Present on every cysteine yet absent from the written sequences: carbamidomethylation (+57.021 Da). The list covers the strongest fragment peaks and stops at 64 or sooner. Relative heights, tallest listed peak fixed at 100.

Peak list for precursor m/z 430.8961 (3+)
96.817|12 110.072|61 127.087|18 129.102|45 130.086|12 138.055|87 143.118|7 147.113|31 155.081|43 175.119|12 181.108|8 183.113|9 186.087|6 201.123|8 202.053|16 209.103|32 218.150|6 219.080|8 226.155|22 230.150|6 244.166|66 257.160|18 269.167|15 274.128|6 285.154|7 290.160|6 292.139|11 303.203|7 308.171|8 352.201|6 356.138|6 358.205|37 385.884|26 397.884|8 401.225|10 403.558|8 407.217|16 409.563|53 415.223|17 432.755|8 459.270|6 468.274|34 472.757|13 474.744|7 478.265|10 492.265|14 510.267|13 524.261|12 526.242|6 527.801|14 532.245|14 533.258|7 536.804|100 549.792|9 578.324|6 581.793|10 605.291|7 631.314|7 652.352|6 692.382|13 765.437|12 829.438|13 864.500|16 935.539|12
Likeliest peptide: AM[Oxidation]HAVIDRHPK
Confidence: 99%
Lower-ranked matches: none found
Modifications: oxidation on M2
Molecular formula: C55H91N19O15S
Error: +0.2 ppm
Cleavages seen: 9 of 10
Neutral mass: 1289.666 Da
Fragment ions:
96.817|12(?) 110.072|61(H immonium) 127.087|18(?) 129.102|45(y1-H2O) 130.086|12(y1-NH3) 138.055|87(?) 143.118|7(?) 147.113|31(y1) 155.081|43(b2-CH4SO) 175.119|12(?) 181.108|8(?) 183.113|9(?) 186.087|6(?) 201.123|8(?) 202.053|16(?) 209.103|32(?) 218.150|6(?) 219.080|8(b2) 226.155|22(y2-H2O) 230.150|6(?) 244.166|66(y2) 257.160|18(?) 269.167|15(y4++) 274.128|6(?) 285.154|7(?) 290.160|6(?) 292.139|11(b3-CH4SO) 303.203|7(?) 308.171|8(int. HAV) 352.201|6(?) 356.138|6(b3) 358.205|37(y9+++) 385.884|26(?) 397.884|8(?) 401.225|10(?) 403.558|8(?) 407.217|16(y10+++) 409.563|53(precursor-CH4SO+++) 415.223|17(?) 432.755|8(y7++) 459.270|6(y8-H2O++) 468.274|34(y8++) 472.757|13(?) 474.744|7(?) 478.265|10(?) 492.265|14(?) 510.267|13(?) 524.261|12(b9++) 526.242|6(b5) 527.801|14(y9-H2O++) 532.245|14(?) 533.258|7(?) 536.804|100(y9++) 549.792|9(?) 578.324|6(?) 581.793|10(?) 605.291|7(?) 631.314|7(?) 652.352|6(y5) 692.382|13(?) 765.437|12(y6) 829.438|13(?) 864.500|16(y7) 935.539|12(y8)

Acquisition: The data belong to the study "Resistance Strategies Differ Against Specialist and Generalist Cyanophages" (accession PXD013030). Sample conditions: organism: Synechococcus; treatment: uninfected. Digested with trypsin. Instrument used: Q Exactive. Fragmentation used: HCD.